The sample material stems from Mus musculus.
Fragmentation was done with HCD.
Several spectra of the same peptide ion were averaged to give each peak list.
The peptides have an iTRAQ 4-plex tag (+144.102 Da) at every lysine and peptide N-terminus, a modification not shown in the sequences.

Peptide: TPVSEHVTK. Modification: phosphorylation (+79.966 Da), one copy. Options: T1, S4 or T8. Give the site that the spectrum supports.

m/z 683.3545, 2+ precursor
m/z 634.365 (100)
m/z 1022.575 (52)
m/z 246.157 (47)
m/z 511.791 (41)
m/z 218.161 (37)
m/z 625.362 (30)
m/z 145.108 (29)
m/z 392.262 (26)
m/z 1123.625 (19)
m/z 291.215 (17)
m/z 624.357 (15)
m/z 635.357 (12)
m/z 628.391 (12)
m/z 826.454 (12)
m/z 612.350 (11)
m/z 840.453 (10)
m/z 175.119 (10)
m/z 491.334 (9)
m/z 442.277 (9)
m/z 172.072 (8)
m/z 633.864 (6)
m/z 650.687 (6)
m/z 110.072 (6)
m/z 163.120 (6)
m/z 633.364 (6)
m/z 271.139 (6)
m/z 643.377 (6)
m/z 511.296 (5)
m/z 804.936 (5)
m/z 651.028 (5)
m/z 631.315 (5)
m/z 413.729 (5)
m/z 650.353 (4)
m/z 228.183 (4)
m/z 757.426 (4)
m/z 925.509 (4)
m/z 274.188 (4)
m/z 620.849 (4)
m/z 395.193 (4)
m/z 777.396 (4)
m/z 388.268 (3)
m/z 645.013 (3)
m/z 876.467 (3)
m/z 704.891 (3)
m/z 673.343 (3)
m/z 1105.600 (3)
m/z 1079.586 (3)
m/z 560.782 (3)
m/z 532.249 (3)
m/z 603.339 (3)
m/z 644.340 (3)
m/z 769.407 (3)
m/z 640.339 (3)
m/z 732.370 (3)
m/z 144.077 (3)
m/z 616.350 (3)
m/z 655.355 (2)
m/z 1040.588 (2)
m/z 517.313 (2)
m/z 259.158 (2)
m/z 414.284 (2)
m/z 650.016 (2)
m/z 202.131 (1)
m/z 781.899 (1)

Placement on S4 fits b1 at 246.157, b3 at 442.277 and y8²⁺ at 560.782; placement on T1 does not. Checked against y2 at 392.262, y3 at 491.334 and y4 at 628.391: S4 fits, no fit for T8. The residue carrying it is S4: TPVS[Phospho]EHVTK.

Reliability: 99%
Identified fragments: 110.072 Imm-H, 145.108 whole tag, 218.161 a1, 246.157 b1, 274.188 y1-NH3, 291.215 y1, 392.262 y2, 413.729 y6-H3PO4²⁺, 414.284 a3, 442.277 b3, 491.334 y3, 511.296 b4-H3PO4, 511.791 y8-H3PO4²⁺, 560.782 y8²⁺, 628.391 y4, 634.365 precursor-H3PO4²⁺, 640.339 b5-H3PO4, 757.426 y5, 777.396 b6-H3PO4, 826.454 y6-H3PO4, 876.467 b7-H3PO4, 925.509 y7-H3PO4, 1022.575 y8-H3PO4